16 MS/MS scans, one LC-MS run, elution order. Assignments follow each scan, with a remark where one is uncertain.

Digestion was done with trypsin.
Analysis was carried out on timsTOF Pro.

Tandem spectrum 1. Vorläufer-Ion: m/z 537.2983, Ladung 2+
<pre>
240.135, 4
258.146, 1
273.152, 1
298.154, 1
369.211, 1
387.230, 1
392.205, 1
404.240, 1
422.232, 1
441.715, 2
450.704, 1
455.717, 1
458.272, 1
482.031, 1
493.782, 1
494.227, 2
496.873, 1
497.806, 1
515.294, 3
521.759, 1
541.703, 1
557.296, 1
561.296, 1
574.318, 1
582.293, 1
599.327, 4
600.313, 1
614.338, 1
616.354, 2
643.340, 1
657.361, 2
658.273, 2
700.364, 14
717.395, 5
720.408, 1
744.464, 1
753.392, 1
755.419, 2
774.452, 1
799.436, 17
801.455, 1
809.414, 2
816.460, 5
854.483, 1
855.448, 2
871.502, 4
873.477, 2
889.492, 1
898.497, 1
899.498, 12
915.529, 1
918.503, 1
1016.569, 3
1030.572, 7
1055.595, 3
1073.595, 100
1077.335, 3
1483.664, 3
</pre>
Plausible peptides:
* GTVVTGRVER: probable
Labelled peaks:
mz,ion
616.354,y(5)
717.395,y(6)
816.460,y(7)
915.529,y(8)
458.272,y(8)^2
1016.569,y(9)
258.146,b(3)
899.498,b(9)
599.327,y(5)-NH3
700.364,y(6)-NH3
799.436,y(7)-NH3
898.497,y(8)-NH3
240.135,b(3)-H2O
871.502,a(9)
1073.595,prec

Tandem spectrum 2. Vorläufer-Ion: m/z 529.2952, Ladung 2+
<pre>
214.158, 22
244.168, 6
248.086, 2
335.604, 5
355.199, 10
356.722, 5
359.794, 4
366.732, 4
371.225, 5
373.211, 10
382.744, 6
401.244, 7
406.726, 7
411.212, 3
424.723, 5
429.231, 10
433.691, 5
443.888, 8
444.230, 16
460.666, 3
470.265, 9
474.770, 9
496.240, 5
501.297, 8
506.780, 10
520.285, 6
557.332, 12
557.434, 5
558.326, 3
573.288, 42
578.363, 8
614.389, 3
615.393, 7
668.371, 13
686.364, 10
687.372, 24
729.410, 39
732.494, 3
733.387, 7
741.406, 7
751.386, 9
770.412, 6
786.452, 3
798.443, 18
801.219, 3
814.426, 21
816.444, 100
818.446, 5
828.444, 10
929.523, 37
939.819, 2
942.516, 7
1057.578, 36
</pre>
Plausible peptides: not identified

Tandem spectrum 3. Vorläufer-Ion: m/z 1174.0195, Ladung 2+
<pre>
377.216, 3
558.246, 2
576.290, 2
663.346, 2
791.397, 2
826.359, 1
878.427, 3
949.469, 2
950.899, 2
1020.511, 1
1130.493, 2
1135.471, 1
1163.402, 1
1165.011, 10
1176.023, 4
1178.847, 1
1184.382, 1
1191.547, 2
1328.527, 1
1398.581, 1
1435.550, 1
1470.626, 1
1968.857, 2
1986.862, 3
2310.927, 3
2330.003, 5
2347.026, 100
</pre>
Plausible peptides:
* SSSVSGAYSNSEGNAASQSQATTR: probable
Labelled peaks:
mz,ion
377.216,y(3)
663.346,y(6)
791.397,y(7)
878.427,y(8)
949.469,y(9)
1020.511,y(10)
1986.862,y(20)
1130.493,y(23)^2
826.359,b(9)
1398.581,b(15)
1968.857,y(20)-H2O
558.246,b(7)-H2O
1165.011,prec-H2O^2
2347.026,prec

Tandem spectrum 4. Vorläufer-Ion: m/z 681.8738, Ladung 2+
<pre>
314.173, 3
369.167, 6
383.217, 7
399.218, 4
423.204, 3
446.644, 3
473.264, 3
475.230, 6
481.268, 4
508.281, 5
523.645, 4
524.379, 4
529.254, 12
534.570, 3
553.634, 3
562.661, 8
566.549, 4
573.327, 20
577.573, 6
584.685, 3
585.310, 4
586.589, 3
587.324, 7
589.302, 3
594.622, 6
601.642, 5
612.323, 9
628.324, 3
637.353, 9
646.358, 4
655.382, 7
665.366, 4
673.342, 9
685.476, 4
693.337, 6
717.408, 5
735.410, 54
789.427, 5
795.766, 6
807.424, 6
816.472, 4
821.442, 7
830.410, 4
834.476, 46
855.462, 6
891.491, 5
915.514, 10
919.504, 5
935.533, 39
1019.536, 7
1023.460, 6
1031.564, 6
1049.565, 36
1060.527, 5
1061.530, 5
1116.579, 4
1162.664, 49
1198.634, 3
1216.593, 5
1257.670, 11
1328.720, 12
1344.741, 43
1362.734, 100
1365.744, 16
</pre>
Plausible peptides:
* AELNTVARPYTK: secure
Labelled peaks:
mz,ion
508.281,y(4)
735.410,y(6)
834.476,y(7)
935.533,y(8)
1049.565,y(9)
1162.664,y(10)
646.358,y(11)^2
314.173,b(3)
529.254,b(5)
628.324,b(6)
855.462,b(8)
717.408,y(6)-H2O
816.472,y(7)-H2O
1031.564,y(9)-H2O
573.327,y(10)-NH3^2
637.353,y(11)-H2O^2
1198.634,b(11)-H2O
673.342,prec-NH3^2
1362.734,prec

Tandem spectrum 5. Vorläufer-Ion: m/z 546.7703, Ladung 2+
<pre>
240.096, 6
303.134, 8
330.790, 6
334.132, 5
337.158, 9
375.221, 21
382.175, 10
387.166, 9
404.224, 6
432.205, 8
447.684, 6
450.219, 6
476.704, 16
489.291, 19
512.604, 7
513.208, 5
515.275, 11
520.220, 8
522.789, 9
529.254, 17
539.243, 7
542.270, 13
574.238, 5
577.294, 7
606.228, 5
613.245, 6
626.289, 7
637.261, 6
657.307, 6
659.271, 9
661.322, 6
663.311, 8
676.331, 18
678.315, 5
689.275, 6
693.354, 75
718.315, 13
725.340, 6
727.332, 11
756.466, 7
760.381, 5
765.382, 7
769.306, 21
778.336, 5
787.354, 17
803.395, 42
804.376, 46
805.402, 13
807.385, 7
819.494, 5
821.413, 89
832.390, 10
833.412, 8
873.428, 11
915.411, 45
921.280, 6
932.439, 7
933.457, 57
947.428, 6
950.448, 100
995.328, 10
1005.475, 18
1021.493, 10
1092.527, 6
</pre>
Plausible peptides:
* AAEQFGNIDK: secure
Labelled peaks:
mz,ion
375.221,y(3)
693.354,y(6)
821.413,y(7)
950.448,y(8)
1021.493,y(9)
718.315,b(7)
529.254,y(5)-NH3
676.331,y(6)-NH3
803.395,y(7)-H2O
804.376,y(7)-NH3
932.439,y(8)-H2O
382.175,b(4)-H2O
1092.527,prec

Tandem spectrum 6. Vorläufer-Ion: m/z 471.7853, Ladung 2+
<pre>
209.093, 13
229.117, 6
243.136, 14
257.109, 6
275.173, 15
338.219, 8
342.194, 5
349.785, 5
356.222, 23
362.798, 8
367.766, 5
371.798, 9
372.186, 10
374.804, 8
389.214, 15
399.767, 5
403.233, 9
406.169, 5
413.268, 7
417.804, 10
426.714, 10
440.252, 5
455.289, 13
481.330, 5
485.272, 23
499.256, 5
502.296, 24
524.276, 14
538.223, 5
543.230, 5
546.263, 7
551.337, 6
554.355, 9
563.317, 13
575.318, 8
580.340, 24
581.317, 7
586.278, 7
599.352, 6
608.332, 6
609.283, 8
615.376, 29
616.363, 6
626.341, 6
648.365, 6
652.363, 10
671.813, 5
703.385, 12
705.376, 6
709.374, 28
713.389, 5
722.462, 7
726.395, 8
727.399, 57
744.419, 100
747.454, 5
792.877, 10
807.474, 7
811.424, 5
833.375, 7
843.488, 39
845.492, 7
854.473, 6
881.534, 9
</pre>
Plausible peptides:
* VVELLNKQ: secure
Labelled peaks:
mz,ion
275.173,y(2)
389.214,y(3)
502.296,y(4)
615.376,y(5)
744.419,y(6)
843.488,y(7)
554.355,b(5)
372.186,y(3)-NH3
485.272,y(4)-NH3
243.136,y(4)-NH3^2
727.399,y(6)-NH3
229.117,internal-VE

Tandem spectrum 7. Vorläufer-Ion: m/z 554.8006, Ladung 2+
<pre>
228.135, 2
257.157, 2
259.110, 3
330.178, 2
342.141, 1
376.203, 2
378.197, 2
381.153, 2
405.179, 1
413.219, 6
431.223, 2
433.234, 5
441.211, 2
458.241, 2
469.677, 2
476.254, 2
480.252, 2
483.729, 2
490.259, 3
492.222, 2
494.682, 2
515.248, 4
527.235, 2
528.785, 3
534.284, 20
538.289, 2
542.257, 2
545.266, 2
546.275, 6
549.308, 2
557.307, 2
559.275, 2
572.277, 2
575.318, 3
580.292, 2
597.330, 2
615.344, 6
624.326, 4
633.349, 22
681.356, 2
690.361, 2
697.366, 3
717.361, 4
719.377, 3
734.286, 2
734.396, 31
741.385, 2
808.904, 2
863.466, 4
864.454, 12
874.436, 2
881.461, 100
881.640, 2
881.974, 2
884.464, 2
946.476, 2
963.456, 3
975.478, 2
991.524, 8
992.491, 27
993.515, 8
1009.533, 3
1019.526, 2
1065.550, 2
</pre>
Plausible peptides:
* VQFTVTTGQK: secure
Labelled peaks:
mz,ion
433.234,y(4)
534.284,y(5)
633.349,y(6)
734.396,y(7)
881.461,y(8)
1009.533,y(9)
228.135,b(2)
476.254,b(4)
575.318,b(5)
257.157,y(2)-H2O
615.344,y(6)-H2O
717.361,y(7)-NH3
863.466,y(8)-H2O
864.454,y(8)-NH3
991.524,y(9)-H2O
992.491,y(9)-NH3
458.241,b(4)-H2O
557.307,b(5)-H2O
546.275,prec-NH3^2

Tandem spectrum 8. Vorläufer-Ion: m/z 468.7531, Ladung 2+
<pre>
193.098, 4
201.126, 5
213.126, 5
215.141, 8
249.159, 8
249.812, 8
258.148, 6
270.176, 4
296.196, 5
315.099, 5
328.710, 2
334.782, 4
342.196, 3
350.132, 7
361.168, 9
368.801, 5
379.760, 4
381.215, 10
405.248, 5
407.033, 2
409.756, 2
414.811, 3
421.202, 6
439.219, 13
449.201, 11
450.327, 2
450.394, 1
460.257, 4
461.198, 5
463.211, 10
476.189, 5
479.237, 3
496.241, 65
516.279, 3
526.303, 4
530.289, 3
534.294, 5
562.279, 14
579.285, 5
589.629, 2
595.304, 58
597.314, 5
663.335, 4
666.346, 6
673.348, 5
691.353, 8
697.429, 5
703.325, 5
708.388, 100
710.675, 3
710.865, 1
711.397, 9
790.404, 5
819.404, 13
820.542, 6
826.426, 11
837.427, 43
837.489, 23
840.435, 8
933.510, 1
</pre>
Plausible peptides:
* LDLVFSDK: outside chance
Labelled peaks:
mz,ion
496.241,y(4)
595.304,y(5)
708.388,y(6)
342.196,b(3)
790.404,b(7)
691.353,y(6)-NH3
201.126,a(2)
350.132,internal-FSD
449.201,internal-VFSD

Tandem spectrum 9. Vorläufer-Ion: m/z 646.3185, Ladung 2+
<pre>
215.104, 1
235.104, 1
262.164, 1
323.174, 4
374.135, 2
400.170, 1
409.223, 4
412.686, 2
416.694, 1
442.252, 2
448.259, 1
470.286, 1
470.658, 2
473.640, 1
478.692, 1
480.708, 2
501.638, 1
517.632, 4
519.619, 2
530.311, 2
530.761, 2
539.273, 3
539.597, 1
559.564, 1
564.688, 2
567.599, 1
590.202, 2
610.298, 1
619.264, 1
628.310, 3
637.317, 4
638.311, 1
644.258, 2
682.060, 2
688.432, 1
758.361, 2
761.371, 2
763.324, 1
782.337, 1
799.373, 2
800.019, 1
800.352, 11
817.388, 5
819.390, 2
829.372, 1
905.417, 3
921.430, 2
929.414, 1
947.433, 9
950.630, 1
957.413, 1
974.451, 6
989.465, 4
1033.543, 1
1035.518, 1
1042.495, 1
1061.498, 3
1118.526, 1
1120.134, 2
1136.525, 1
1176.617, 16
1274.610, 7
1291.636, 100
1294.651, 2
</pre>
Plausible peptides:
* DVLFGDDARQR: probable
Labelled peaks:
mz,ion
530.311,y(4)
323.174,y(5)^2
817.388,y(7)
539.273,y(9)^2
1176.617,y(10)
215.104,b(2)
989.465,b(9)
442.252,y(3)-NH3
628.310,y(5)-NH3
799.373,y(7)-H2O
947.433,y(8)-NH3
530.761,y(9)-NH3^2
637.317,prec-H2O^2
1291.636,prec

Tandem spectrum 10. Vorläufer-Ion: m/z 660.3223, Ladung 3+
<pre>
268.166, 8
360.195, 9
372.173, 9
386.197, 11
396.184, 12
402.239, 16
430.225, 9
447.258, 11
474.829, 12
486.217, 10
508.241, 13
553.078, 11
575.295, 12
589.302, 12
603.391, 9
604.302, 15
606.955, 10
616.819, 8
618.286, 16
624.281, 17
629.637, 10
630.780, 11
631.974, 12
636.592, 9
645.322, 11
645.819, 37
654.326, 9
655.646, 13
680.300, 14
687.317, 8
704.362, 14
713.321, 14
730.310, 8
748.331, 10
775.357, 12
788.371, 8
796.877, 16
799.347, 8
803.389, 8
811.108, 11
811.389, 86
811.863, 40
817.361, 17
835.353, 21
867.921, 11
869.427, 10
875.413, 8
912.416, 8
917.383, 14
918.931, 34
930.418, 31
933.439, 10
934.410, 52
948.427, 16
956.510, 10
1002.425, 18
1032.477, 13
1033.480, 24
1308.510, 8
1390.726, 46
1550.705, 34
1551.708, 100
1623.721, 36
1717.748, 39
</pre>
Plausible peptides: unknown

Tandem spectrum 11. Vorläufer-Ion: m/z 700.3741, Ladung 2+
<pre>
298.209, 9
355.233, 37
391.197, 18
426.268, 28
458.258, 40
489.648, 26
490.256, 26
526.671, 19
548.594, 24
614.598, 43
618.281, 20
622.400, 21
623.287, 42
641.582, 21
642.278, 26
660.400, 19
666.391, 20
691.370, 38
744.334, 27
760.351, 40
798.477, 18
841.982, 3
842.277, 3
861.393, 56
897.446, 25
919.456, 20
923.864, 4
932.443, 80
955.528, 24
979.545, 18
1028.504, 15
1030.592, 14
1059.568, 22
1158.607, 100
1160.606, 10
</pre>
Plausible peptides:
* LQLLATENIDGGR: probable
Labelled peaks:
mz,ion
760.351,y(7)
861.393,y(8)
932.443,y(9)
1158.607,y(11)
355.233,b(3)
1028.504,y(10)-NH3
622.400,b(6)-H2O
979.545,b(9)-NH3
691.370,prec-H2O^2
298.209,internal-LLA
426.268,internal-QLLA

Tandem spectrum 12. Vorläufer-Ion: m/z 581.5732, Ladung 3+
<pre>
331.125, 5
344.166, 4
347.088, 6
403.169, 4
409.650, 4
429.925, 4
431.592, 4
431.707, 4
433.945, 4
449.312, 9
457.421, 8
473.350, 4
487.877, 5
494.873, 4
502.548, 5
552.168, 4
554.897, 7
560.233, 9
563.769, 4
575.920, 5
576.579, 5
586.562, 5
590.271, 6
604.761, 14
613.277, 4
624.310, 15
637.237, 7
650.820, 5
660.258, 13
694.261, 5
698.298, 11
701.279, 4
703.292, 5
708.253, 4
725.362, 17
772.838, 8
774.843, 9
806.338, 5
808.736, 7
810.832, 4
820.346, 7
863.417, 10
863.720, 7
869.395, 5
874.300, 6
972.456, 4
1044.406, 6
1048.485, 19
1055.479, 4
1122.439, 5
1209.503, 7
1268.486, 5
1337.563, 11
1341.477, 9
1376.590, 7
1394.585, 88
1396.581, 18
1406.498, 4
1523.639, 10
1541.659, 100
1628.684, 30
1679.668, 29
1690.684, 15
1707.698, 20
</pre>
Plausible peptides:
* NSFGEC[Carbamidomethyl]WHTGFWSK: probable
Labelled peaks:
mz,ion
624.310,y(5)
725.362,y(6)
431.707,y(7)^2
1048.485,y(8)
604.761,y(9)^2
1337.563,y(10)
1394.585,y(11)
1541.659,y(12)
1628.684,y(13)
1376.590,y(11)-H2O
1523.639,y(12)-H2O
806.338,y(13)-NH3^2
575.920,prec-NH3^3

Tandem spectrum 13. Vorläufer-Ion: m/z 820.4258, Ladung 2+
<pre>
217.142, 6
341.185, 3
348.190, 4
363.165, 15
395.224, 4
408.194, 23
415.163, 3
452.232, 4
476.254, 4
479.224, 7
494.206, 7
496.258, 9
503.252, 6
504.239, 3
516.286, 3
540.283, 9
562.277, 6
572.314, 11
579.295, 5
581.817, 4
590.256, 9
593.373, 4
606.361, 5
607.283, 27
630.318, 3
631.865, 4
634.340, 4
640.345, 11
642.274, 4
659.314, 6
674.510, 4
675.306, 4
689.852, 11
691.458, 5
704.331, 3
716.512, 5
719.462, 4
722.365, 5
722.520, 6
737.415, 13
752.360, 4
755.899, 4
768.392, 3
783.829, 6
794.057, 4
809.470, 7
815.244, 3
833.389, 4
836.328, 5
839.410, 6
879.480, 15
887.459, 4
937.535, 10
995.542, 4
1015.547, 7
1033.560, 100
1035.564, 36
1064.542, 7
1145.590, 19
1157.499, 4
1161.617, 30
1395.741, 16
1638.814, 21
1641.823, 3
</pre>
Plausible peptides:
* MIYAQPGAAGSVVTFK: secure
Labelled peaks:
mz,ion
395.224,y(3)
593.373,y(5)
737.415,y(7)
879.480,y(9)
1033.560,y(11)
1161.617,y(12)
1395.741,y(14)
408.194,b(3)
479.224,b(4)
607.283,b(5)
704.331,b(6)
1015.547,y(11)-H2O
572.314,y(12)-H2O^2
689.852,y(14)-NH3^2
590.256,b(5)-NH3
579.295,a(5)
348.190,internal-IYA
363.165,internal-YAQ

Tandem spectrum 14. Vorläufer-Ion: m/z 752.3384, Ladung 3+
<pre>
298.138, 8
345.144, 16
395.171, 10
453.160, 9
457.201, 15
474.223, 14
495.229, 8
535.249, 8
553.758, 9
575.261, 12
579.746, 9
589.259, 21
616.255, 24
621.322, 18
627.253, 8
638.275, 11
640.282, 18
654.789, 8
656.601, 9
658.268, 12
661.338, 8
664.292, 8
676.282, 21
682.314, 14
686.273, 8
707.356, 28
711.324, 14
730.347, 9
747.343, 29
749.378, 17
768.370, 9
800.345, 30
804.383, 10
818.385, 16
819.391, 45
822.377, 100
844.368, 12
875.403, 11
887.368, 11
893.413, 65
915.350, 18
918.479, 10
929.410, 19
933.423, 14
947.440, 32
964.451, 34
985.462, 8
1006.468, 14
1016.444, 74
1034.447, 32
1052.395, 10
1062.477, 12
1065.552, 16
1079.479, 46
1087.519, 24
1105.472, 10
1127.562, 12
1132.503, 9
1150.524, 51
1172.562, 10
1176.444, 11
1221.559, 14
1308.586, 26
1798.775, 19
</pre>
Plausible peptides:
* TASVTDTAAESAADAADSLSDSAK: probable
Labelled peaks:
mz,ion
707.356,y(7)
822.377,y(8)
893.413,y(9)
964.451,y(10)
1079.479,y(11)
1150.524,y(12)
1221.559,y(13)
1308.586,y(14)
654.789,y(14)^2
575.261,b(6)
747.343,b(8)
818.385,b(9)
947.440,b(10)
1034.447,b(11)
1105.472,b(12)
804.383,y(8)-H2O
875.403,y(9)-H2O
474.223,y(10)-NH3^2
1062.477,y(11)-NH3
1132.503,y(12)-H2O
929.410,b(10)-H2O
1016.444,b(11)-H2O
1006.468,a(11)

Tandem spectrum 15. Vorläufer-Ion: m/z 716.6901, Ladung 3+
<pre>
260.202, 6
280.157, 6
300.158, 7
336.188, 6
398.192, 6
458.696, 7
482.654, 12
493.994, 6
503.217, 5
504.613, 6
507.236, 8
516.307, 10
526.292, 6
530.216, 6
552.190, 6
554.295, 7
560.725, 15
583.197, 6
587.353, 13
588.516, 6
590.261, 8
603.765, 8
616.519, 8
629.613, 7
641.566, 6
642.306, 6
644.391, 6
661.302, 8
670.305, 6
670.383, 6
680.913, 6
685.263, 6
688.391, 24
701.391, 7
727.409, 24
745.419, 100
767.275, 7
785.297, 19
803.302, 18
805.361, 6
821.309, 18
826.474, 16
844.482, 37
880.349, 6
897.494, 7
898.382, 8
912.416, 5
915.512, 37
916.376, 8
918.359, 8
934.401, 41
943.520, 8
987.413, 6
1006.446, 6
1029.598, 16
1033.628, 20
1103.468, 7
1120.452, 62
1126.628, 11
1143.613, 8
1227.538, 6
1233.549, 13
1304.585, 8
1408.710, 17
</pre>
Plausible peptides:
* SGETEDTTIADLAVGTAAGQIK: probable
Labelled peaks:
mz,ion
260.202,y(2)
516.307,y(5)
587.353,y(6)
688.391,y(7)
745.419,y(8)
844.482,y(9)
915.512,y(10)
821.309,b(8)
934.401,b(9)
1120.452,b(11)
1233.549,b(12)
1304.585,b(13)
670.383,y(7)-H2O
336.188,y(7)-NH3^2
727.409,y(8)-H2O
826.474,y(9)-H2O
1126.628,y(12)-NH3
803.302,b(8)-H2O
916.376,b(9)-H2O
987.413,b(10)-H2O

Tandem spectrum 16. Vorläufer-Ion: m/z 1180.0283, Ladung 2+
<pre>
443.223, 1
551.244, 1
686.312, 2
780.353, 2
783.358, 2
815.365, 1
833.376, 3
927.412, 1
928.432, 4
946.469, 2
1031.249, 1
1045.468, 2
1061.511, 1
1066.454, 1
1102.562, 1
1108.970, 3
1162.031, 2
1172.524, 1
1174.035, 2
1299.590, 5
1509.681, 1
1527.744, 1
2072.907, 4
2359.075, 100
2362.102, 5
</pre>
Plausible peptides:
* GSGAGIQDFINGTVDFAASDAAM[Oxidation]K: probable
Labelled peaks:
mz,ion
551.244,y(5)
780.353,y(8)
927.412,y(9)
1299.590,y(13)
443.223,b(6)
686.312,b(8)
833.376,b(9)
946.469,b(10)
1509.681,y(15)-NH3
815.365,b(9)-H2O
2359.075,prec